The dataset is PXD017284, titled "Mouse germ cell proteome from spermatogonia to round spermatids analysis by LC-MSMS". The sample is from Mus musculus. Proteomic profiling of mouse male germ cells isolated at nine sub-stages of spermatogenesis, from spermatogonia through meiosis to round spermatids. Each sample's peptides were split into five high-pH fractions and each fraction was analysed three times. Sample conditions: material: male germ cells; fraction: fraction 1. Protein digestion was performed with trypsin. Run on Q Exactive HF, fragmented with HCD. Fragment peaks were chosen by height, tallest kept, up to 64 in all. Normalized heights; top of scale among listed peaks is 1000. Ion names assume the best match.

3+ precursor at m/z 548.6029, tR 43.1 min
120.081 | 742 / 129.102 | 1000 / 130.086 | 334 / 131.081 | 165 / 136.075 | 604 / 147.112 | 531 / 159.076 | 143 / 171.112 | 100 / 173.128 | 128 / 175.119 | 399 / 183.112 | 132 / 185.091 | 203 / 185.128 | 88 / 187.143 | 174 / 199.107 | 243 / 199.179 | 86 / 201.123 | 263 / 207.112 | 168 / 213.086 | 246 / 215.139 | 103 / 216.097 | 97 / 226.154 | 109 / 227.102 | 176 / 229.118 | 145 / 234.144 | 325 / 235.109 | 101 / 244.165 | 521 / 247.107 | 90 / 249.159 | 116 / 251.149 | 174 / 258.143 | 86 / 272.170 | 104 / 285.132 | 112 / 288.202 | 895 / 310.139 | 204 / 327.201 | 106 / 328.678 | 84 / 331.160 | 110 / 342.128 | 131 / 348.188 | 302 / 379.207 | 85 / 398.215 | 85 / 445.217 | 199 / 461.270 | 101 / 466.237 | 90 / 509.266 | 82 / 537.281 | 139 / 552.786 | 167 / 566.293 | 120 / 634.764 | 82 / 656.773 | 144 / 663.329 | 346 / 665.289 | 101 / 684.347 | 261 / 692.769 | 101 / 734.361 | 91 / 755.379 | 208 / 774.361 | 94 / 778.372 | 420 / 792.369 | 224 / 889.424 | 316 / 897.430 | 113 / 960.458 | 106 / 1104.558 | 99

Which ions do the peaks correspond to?
y(1) = 147.112, y(2) = 234.144, y(3) = 348.188, y(4) = 461.270, y(6) = 663.329, y(7) = 792.369, y(8) = 889.424, y(8)++ = 445.217, y(9) = 960.458, b(2) = 159.076, b(5) = 537.281, b(6) = 684.347, b(7) = 755.379, y(1)-H2O = 129.102, y(1)-NH3 = 130.086, y(3)-NH3 = 331.160, y(7)-H2O = 774.361, y(13)-H2O++ = 734.361, y(14)-NH3++ = 778.372, a(2) = 131.081, internal PED = 342.128, internal QLH = 379.207, internal LHF = 398.215, internal SQLH = 466.237, F immonium = 120.081

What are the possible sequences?
ASQLHFAPEDSLNSK, probability 99%